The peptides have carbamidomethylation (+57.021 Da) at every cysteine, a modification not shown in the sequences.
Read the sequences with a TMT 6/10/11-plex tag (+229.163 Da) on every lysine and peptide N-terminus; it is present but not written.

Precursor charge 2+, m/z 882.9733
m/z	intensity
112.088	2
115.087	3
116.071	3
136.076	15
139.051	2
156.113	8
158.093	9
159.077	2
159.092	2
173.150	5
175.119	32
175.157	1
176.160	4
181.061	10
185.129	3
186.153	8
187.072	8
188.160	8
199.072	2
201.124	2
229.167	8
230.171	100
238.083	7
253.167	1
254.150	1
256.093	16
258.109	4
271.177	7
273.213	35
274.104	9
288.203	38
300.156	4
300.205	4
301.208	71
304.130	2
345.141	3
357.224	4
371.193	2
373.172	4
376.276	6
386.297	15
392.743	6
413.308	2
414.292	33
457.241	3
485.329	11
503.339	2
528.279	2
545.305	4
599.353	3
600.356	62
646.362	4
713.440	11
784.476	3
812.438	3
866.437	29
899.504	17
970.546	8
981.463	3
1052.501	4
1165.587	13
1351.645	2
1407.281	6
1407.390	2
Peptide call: AIADLADAYSAGEIR, 99%
Modified residues: only the fixed ones; Chemical formula: C74[13C]4H126N19[15N]O26; Precursor error: +3.6 ppm; Bonds covered: 11 of 14; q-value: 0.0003; Protein match: Ferredoxin--nitrite reductase, chloroplastic (EHUX00137_LOCUS34671, A0A7S3T9R2); Position in protein: 278-292; Protein's organism: Emiliania huxleyi; Neutral mass: 1763.932 Da
Ions assigned: 230.171 = whole tag, 301.208 = b1, 600.356 = b4, 288.203 = y2, 273.213 = a1, 414.292 = b2, 175.119 = y1, 866.437 = y8, 899.504 = b7, 386.297 = a2, 136.076 = immonium Y, 1165.587 = y11, 485.329 = b3, 713.440 = b5, 158.093 = y1-NH3, 187.072 = internal AD, 970.546 = b8, 271.177 = y2-NH3, 300.156 = internal IAD, 258.109 = internal ADA, 545.305 = y5, 1052.501 = y10, 784.476 = b6, 981.463 = y9, 457.241 = y4-NH3, 345.141 = internal SAGE, 185.129 = internal IA, 371.193 = internal ADLA, 112.088 = immonium R-NH3, 528.279 = y5-NH3, 159.077 = internal SA, 1351.645 = y13

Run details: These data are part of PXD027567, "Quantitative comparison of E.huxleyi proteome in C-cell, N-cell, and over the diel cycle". The sample analysed here came from Emiliania huxleyi. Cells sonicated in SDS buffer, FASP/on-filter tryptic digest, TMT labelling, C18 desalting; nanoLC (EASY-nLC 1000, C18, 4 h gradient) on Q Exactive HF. Proteins were proteolysed with trypsin. The instrument was Q Exactive HF, and the fragmentation method was HCD.